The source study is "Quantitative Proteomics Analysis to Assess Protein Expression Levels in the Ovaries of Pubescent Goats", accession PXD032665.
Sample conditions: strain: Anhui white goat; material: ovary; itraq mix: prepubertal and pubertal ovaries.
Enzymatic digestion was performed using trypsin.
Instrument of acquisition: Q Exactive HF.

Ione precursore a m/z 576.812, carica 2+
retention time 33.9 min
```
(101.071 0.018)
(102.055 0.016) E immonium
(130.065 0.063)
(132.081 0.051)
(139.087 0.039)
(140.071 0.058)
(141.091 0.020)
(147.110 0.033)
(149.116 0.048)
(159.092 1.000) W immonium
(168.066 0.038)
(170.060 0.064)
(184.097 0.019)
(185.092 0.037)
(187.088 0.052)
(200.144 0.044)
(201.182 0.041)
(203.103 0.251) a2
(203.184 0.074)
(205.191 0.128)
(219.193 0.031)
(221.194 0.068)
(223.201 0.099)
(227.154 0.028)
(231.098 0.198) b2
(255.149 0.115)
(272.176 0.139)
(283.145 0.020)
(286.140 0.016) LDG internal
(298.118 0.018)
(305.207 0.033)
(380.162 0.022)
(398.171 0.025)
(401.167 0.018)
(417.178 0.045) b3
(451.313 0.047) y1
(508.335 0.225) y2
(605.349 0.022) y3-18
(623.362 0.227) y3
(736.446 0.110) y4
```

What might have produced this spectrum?
1. TEWLDGK[iTRAQ8plex]: 0.95

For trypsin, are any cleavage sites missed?
There are none.

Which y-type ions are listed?
y1, y2, y3 and y4.